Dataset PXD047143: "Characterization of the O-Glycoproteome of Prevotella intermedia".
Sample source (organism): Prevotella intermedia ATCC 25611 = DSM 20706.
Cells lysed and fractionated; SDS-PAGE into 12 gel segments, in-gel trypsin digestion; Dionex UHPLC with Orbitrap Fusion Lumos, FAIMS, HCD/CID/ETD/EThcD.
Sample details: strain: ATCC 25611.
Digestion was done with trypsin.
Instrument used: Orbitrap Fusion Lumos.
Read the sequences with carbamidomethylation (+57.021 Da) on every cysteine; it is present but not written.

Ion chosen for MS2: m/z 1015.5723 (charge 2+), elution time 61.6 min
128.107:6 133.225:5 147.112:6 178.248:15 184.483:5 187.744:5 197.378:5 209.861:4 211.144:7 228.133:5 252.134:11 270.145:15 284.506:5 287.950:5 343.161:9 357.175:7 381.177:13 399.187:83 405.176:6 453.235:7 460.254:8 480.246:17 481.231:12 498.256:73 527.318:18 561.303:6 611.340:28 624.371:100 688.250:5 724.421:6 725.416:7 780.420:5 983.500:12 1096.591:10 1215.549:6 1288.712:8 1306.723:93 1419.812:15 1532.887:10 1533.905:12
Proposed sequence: SSQGLGNLLLSVHLDHVLK (prob. 40%) / LYRRINGKPSLFSFFGK (prob. 20%) / something unlisted (prob. 40%)
The fragments do not clearly separate these candidates.
Measured neutral mass: 2029.130 Da
Peak assignments (top candidate): 1306.72 -> b13; 611.34 -> y5; 1419.81 -> b14; 1288.71 -> b13-H2O; 724.42 -> y6; 147.11 -> y1; 228.13 -> internal-GLG